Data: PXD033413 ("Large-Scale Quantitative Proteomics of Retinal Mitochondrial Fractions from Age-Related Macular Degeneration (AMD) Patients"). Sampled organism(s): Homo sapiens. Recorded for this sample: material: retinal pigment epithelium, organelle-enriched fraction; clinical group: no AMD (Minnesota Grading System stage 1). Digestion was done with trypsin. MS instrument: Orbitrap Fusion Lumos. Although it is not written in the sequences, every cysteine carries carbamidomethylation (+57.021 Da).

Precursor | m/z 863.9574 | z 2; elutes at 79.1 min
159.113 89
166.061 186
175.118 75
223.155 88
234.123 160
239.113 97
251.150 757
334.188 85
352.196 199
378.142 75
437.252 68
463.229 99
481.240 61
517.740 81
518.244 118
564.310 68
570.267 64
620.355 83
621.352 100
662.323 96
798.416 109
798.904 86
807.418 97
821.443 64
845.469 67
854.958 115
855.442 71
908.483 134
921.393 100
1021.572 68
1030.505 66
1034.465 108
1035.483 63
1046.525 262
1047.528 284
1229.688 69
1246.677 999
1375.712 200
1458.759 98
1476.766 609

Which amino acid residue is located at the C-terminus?
It is arginine (R).

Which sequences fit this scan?
1. IHTEPQLSAALEYVR (99%)

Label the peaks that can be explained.
175.118 y1 | 223.155 a2 | 239.113 internal HT | 251.150 b2 | 334.188 b3-H2O | 352.196 b3 | 437.252 y3 | 463.229 b4-H2O | 481.240 b4 | 798.416 y14-H2O 2+ | 798.904 y14-NH3 2+ | 807.418 y14 2+ | 821.443 y7 | 854.958 parent-H2O 2+ | 855.442 parent-NH3 2+ | 908.483 y8 | 1021.572 y9 | 1246.677 y11 | 1375.712 y12 | 1458.759 y13-H2O | 1476.766 y13

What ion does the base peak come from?
The peak at m/z 1246.677 belongs to y11, i.e. the last 11 residues (PQLSAALEYVR), charge 1+.

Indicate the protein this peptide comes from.
Glutamine--tRNA ligase (QARS1, P47897), residues 81 to 95.

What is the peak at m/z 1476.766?
The peak at m/z 1476.766 is the ion y13, which here means the last 13 residues (TEPQLSAALEYVR), charge 1+.

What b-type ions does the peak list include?
b2, b3 and b4.